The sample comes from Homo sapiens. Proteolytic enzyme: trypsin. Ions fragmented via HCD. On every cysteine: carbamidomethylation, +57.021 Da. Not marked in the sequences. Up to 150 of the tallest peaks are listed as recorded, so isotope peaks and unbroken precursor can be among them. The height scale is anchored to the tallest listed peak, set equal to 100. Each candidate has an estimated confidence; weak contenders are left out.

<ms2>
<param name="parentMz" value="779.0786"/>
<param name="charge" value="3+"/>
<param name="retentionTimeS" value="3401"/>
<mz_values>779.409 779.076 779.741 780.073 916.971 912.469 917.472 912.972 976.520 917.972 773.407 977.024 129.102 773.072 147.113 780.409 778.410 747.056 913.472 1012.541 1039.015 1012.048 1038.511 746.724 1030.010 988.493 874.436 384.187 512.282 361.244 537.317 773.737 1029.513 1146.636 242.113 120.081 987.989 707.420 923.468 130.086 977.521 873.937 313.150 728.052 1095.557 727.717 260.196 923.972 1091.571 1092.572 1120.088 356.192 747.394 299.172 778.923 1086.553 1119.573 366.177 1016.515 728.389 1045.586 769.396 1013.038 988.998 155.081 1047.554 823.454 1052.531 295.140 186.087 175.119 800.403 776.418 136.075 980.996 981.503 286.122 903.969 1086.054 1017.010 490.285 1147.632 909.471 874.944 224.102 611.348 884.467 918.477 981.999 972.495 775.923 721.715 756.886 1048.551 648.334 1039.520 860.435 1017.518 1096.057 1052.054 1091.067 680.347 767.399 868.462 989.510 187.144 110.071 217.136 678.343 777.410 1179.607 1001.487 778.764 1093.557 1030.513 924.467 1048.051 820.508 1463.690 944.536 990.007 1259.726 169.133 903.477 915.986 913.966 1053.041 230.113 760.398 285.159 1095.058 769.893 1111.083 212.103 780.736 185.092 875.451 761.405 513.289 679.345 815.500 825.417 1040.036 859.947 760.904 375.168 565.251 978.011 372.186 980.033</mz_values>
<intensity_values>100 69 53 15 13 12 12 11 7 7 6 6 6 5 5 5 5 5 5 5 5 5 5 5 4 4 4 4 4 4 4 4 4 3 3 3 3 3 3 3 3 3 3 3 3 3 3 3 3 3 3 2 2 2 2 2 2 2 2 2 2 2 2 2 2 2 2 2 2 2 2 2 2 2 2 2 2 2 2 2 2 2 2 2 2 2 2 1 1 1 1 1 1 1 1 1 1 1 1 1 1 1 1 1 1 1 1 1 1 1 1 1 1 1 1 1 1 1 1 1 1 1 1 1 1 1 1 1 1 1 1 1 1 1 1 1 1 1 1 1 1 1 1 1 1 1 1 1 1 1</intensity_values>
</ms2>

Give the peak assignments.
* 120.08 = immonium F
* 129.10 = y1-H2O
* 130.09 = y1-NH3
* 147.11 = y1
* 155.08 = b2
* 212.10 = SAA-H2O internal
* 224.10 = b3-H2O
* 230.11 = SAA internal
* 242.11 = b3
* 260.20 = y2
* 285.16 = b7(2+)
* 295.14 = b4-H2O
* 313.15 = b4
* 356.19 = a5
* 361.24 = y3
* 366.18 = b5-H2O
* 384.19 = b5
* 490.29 = y4
* 512.28 = b6
* 513.29 = b6 13C
* 611.35 = y10(2+)
* 727.72 = y20(3+)
* 728.05 = y20(3+) 13C
* 728.39 = y20(3+) 13C2
* 746.72 = y21(3+)
* 747.06 = y21(3+) 13C
* 747.39 = y21(3+) 13C2
* 756.89 = b15(2+)
* 773.07 = prec-H2O(3+)
* 773.41 = prec-H2O(3+) 13C
* 773.74 = prec-H2O(3+) 13C2
* 775.92 = y13(2+)
* 776.42 = y13(2+) 13C
* 779.08 = prec(3+)
* 779.41 = prec(3+) 13C
* 779.74 = prec(3+) 13C2
* 780.07 = prec(3+) 13C3
* 800.40 = b16(2+)
* 823.45 = y7
* 873.94 = b17(2+)
* 874.44 = b17(2+) 13C
* 874.94 = b17(2+) 13C2
* 875.45 = b17(2+) 13C3
* 912.47 = y16(2+)
* 912.97 = y16(2+) 13C
* 913.47 = y16(2+) 13C2
* 913.97 = y16(2+) 13C3
* 923.47 = b18(2+)
* 923.97 = b18(2+) 13C
* 924.47 = b18(2+) 13C2
* 976.52 = y17(2+)
* 977.02 = y17(2+) 13C
* 977.52 = y17(2+) 13C2
* 987.99 = b19(2+)
* 988.49 = b19(2+) 13C
* 989.00 = b19(2+) 13C2
* 1012.05 = y18(2+)
* 1012.54 = y18(2+) 13C
* 1013.04 = y18(2+) 13C2
* 1029.51 = b20-H2O(2+)
* 1030.01 = b20-H2O(2+) 13C
* 1030.51 = b20-H2O(2+) 13C2
* 1038.51 = b20(2+)
* 1039.02 = b20(2+) 13C
* 1039.52 = b20(2+) 13C2
* 1047.55 = y19(2+)
* 1048.05 = y19(2+) 13C
* 1048.55 = y19(2+) 13C2
* 1086.05 = b21-H2O(2+)
* 1086.55 = b21-NH3(2+)
* 1091.07 = y20(2+)
* 1091.57 = y20(2+) 13C
* 1095.06 = b21(2+)
* 1119.57 = y21(2+)

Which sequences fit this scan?
- PGSAAKGSELSERIESFVETLK - 99%